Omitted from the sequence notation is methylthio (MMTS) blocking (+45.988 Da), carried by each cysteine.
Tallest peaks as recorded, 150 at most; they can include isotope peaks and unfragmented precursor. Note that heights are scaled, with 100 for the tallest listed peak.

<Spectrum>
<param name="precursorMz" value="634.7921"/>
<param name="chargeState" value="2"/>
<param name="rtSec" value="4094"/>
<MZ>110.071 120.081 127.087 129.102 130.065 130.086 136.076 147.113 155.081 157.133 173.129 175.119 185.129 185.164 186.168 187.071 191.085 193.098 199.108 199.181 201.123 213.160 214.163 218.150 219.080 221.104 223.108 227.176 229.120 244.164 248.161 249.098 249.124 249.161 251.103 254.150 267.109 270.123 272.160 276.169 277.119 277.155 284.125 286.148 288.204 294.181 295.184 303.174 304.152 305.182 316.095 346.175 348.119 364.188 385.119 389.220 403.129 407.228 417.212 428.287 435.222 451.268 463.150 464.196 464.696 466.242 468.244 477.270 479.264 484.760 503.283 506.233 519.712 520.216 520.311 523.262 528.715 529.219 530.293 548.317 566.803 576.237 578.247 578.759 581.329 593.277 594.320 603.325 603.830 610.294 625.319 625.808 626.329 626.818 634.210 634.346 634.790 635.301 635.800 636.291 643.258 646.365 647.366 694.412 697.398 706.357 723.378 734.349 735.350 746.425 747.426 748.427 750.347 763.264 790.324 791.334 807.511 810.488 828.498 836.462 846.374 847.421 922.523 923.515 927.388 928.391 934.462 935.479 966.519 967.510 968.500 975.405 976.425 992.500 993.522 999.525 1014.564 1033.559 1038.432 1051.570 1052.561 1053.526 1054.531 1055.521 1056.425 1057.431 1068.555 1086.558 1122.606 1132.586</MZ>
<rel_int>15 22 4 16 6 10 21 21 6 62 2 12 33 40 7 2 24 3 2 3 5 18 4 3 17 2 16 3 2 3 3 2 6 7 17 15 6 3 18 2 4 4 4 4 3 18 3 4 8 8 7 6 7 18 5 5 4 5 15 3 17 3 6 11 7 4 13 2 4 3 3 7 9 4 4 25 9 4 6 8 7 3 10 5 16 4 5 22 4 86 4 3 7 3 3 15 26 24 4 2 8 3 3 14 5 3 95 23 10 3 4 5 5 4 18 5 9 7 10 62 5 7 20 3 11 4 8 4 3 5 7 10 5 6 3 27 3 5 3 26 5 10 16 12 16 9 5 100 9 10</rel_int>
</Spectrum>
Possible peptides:
1. LVEHFCAEFK - firm, 99%
Explained intensity: 22%; Cleavages seen: 7 of 9; Organism: Rattus norvegicus; Neutral mass: 1267.570 Da; Order not fixed by the main ion series: C6-E8
What each peak is:
  185.16 a(2)
  634.79 p 2+
  120.08 imm F
  147.11 y(1)
  790.32 y(6)
  213.16 b(2)
  294.18 y(2)
  1056.43 y(8)
  129.10 y(1)-H2O
  110.07 imm H
  927.39 y(7)
  464.20 y(7) 2+
  130.09 y(1)-NH3
  975.41 b(8)
  578.25 y(9) 2+
  1057.43 y(8) M+1
  528.72 y(8) 2+
  519.71 y(8)-H2O 2+
  643.26 y(5)
  186.17 a(2) M+1
  626.33 b(5)
  464.70 y(7) 2+ M+1
  791.33 y(6) M+1
  277.16 y(2)-NH3
  479.26 b(4)
  529.22 y(8) 2+ M+1
  928.39 y(7) M+1
  520.22 y(8)-H2O 2+ M+1
  214.16 b(2) M+1
  451.27 a(4)
  295.18 y(2) M+1
  276.17 y(2)-H2O

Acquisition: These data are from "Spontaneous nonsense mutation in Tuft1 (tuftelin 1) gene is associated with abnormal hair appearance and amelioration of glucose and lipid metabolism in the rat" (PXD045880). Source organism: Rattus norvegicus. Experimental condition: strain: BXH6 recombinant inbred; material: liver; genotype: wild type. The digest was prepared with trypsin. MS/MS on Orbitrap Exploris 480, fragmentation by HCD.